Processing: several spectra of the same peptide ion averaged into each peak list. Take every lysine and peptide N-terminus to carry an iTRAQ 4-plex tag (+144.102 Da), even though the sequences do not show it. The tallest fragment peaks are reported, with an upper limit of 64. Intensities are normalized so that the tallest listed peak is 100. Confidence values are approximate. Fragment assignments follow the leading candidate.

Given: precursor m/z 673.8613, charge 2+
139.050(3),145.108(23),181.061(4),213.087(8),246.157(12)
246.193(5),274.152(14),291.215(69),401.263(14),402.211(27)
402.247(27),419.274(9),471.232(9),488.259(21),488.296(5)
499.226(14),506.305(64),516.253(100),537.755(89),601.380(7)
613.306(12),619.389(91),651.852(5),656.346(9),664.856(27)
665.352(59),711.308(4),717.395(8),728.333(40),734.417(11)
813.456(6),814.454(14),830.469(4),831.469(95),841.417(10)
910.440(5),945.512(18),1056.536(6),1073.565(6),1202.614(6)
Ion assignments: 145.108: tag ion; 213.087: internal-PD; 246.157: a1; 274.152: b1; 291.215: y1; 401.263: y2-H2O; 402.211: b2; 402.247: y2-NH3; 419.274: y2; 488.259: a3; 488.296: y3-H2O; 499.226: b3-NH3; 506.305: y3; 516.253: b3; 601.380: y4-H2O; 613.306: b4; 619.389: y4; 664.856: precursor-H2O(2+); 665.352: precursor-NH3(2+); 711.308: b5-NH3; 717.395: y5-NH3; 728.333: b5; 734.417: y5; 813.456: y6-H2O; 831.469: y6; 841.417: b6; 910.440: b7-H2O; 945.512: y7; 1073.565: y8
Best hit: EQNPDLSQK, very high, 99%
Modified residues: only the fixed ones
Calculated monoisotopic mass: 1345.7081 Da
Share of listed intensity explained: 84%

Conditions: Sampled organism(s): Plasmodium falciparum. The fragmentation method was HCD.